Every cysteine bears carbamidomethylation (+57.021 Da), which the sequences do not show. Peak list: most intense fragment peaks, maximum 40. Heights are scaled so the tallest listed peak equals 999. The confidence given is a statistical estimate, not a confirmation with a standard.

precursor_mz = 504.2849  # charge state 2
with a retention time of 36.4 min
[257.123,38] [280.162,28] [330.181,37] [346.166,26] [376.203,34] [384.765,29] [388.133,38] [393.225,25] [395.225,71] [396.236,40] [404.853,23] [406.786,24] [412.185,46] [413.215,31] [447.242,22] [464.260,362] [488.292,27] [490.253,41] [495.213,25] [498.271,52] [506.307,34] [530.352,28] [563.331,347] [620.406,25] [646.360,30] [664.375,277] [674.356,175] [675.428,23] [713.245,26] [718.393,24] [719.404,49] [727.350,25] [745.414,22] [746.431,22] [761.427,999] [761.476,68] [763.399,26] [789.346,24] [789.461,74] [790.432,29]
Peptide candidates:
* FVPTVFAAR - confident
Formula: C49H74N12O11 | Precursor error: -4.7 ppm | Bond coverage: 4 of 8 | From protein: Small ribosomal subunit protein uS4 (rpsD, B8H053) | Organism: Caulobacter vibrioides | Measured neutral mass: 1006.555 Da | Order taken from the database: F1-V2, F6-R9
Peak labels:
ion	m/z
y4+	464.260
y5+	563.331
y6+	664.375
y7+	761.427
y4-NH3+	447.242
y6-H2O+	646.360

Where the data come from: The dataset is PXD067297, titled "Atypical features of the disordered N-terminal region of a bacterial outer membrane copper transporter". Biological source: Caulobacter vibrioides NA1000. Recorded for this sample: strain: NA1000; medium: PYE. The peptides result from digestion with trypsin. Instrument for these spectra: timsTOF Pro.